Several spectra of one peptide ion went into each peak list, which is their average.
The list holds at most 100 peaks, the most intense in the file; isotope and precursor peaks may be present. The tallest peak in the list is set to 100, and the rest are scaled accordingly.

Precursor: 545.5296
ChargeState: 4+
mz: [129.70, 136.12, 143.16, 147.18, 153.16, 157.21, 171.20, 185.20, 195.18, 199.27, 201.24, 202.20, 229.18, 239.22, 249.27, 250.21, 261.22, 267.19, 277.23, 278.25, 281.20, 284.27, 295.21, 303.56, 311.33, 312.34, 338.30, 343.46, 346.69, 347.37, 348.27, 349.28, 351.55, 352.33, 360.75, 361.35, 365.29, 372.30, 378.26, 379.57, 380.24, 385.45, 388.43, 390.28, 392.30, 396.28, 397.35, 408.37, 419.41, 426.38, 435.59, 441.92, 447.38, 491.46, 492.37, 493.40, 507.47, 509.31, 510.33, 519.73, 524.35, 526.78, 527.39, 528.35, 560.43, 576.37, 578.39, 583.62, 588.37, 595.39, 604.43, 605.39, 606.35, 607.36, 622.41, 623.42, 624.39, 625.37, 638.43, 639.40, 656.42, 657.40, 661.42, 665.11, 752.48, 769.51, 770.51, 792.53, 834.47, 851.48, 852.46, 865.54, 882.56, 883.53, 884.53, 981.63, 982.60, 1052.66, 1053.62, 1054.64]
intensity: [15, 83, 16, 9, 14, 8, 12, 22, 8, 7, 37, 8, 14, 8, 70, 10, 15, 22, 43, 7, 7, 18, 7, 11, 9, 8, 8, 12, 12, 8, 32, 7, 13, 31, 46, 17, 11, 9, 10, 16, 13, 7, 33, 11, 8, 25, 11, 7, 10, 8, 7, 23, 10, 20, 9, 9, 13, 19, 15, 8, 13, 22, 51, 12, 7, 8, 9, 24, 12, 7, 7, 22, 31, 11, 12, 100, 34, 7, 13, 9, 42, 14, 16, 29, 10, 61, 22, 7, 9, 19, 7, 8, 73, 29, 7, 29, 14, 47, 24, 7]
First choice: VQHGSNPMYLAVLIEHENK
Probability correct: 0.99
Modified residues: none; Chemical formula: C96H151N27O29S
Explained peaks: 136.12 -> imm(Y), 147.18 -> y1+, 261.22 -> y2+, 348.27 -> b3-NH3+, 360.75 -> b7++, 365.29 -> b3+, 372.30 -> y3-H2O+, 385.45 -> y6++, 390.28 -> y3+, 426.38 -> b8++, 441.92 -> y7++, 509.31 -> b5+, 519.73 -> y13+++, 527.39 -> y4+, 528.35 -> y4+ M+1, 583.62 -> y10++, 595.39 -> a6+, 605.39 -> b6-H2O+, 623.42 -> b6+, 624.39 -> b6+ M+1, 638.43 -> y5-H2O+, 656.42 -> y5+, 657.40 -> y5+ M+1, 665.11 -> y11++, 752.48 -> y6-NH3+, 769.51 -> y6+, 770.51 -> y6+ M+1, 834.47 -> b8-NH3+, 851.48 -> b8+, 852.46 -> b8+ M+1, 865.54 -> y7-NH3+, 882.56 -> y7+, 883.53 -> y7+ M+1, 981.63 -> y8+, 982.60 -> y8+ M+1, 1052.66 -> y9+, 1053.62 -> y9+ M+1

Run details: organism=Zea mays. The spectra were recorded with HCD fragmentation. Fragment m/z values are accurate only to about 0.5.